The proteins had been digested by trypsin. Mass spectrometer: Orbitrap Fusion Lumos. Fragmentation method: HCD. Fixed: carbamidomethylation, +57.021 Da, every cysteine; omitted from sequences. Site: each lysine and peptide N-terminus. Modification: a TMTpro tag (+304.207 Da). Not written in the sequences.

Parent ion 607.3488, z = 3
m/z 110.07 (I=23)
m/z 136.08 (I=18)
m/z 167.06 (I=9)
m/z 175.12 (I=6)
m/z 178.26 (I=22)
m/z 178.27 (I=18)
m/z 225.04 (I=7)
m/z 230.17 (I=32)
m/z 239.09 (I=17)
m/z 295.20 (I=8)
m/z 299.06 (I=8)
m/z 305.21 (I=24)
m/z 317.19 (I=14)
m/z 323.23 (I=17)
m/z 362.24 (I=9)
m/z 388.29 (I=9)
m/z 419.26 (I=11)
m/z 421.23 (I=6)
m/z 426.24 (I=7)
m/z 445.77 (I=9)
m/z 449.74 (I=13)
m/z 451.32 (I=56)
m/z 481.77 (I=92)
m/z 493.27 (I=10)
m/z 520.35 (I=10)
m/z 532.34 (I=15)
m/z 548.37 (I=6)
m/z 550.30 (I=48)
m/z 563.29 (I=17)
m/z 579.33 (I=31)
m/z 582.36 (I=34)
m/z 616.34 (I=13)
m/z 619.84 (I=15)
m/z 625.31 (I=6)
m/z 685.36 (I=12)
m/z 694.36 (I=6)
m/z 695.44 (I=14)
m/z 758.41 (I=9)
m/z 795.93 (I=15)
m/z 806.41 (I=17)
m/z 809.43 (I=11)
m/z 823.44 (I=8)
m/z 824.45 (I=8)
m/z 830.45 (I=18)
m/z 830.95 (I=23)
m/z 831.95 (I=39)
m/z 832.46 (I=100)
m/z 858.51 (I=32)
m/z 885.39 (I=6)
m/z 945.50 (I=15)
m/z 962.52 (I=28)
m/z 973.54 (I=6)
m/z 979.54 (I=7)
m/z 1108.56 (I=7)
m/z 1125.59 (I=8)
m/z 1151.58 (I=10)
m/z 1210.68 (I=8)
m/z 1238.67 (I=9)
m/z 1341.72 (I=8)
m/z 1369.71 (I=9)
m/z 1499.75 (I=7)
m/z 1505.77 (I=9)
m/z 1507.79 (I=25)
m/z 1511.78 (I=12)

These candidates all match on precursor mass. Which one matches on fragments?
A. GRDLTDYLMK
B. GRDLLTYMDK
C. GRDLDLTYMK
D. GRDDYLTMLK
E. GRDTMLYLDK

A
Matched b and y ions stand at 15 for A, 5 for B, 8 for C, 8 for D and 5 for E.

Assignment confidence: 0.99
Peak assignments:
451.32	y1
582.36	y2
695.44	y3
858.51	y4
973.54	y5
362.24	b1
317.19	b3++
962.52	b6
481.77	b6++
1125.59	b7
563.29	b7++
1238.67	b8
619.84	b8++
1369.71	b9
685.36	b9++
616.34	b3-NH3
945.50	b6-NH3
1108.56	b7-NH3
1210.68	a8
1341.72	a9
136.08	immonium Y
305.21	tag ion